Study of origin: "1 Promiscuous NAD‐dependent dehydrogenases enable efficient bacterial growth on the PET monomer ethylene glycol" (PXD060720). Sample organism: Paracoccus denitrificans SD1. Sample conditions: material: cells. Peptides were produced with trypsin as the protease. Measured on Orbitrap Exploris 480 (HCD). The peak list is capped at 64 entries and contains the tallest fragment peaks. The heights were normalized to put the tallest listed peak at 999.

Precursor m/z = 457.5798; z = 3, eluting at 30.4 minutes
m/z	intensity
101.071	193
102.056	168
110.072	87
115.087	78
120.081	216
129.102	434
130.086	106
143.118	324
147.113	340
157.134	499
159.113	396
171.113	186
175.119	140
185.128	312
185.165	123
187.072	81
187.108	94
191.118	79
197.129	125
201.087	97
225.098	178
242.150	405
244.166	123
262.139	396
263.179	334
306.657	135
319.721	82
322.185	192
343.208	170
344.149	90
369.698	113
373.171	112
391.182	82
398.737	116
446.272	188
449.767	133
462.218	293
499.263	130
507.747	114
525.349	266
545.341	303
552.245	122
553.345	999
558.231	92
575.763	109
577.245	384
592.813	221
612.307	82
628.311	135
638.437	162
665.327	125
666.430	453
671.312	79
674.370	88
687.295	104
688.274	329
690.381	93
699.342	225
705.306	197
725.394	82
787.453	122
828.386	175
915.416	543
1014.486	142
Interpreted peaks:
immonium Q 101.071
immonium E 102.056
y1-H2O 129.102
y1-NH3 130.086
y1 147.113
a2 159.113
b2 187.108
y2 262.139
b3 343.208
y6-H2O 2+ 344.149
y3-H2O 373.171
y3 391.182
y4 462.218
a5 525.349
b5 553.345
y5 577.245
y10 2+ 592.813
a6 638.437
b6 666.430
y6-H2O 687.295
y6-NH3 688.274
y6 705.306
Best match: SVRPLLQDAEDK
Match probability: 99%
Lower-ranked matches: n/a
PTMs: none
Monoisotopic mass: 1369.7201 Da
Precursor error: -1.9 ppm
Observed mass: 1369.718 Da